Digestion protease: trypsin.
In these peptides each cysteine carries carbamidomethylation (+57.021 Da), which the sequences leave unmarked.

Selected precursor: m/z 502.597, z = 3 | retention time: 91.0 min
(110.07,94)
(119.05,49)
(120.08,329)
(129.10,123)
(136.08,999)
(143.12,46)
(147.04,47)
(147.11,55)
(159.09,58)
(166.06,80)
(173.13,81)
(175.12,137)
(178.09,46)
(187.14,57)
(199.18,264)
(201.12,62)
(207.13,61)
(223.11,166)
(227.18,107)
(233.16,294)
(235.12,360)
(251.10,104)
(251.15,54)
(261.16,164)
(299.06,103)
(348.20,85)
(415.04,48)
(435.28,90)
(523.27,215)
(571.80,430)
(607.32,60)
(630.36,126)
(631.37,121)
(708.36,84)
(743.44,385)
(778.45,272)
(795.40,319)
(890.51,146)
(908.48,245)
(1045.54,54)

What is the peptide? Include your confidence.
1) YSIPHISTGDIFR: almost certain, 99%

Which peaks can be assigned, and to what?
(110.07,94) H immonium
(119.05,49) unknown
(120.08,329) F immonium
(129.10,123) unknown
(136.08,999) Y immonium
(143.12,46) unknown
(147.04,47) unknown
(147.11,55) unknown
(159.09,58) unknown
(166.06,80) unknown
(173.13,81) int(SI-28)
(175.12,137) y1
(178.09,46) unknown
(187.14,57) unknown
(199.18,264) unknown
(201.12,62) int(SI)
(207.13,61) int(PH-28)
(223.11,166) a2
(227.18,107) unknown
(233.16,294) int(IF-28)
(235.12,360) int(PH)
(251.10,104) b2
(251.15,54) int(HI)
(261.16,164) int(IF)
(299.06,103) unknown
(348.20,85) int(IPH)
(415.04,48) unknown
(435.28,90) y3
(523.27,215) y9^2
(571.80,430) y10^2
(607.32,60) y5
(630.36,126) unknown
(631.37,121) unknown
(708.36,84) y6
(743.44,385) unknown
(778.45,272) unknown
(795.40,319) y7
(890.51,146) unknown
(908.48,245) y8
(1045.54,54) y9

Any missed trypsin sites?
Count: 0.

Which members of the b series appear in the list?
b2.

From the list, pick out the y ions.
y1, y3, y5, y6, y7, y8, y9 and y10.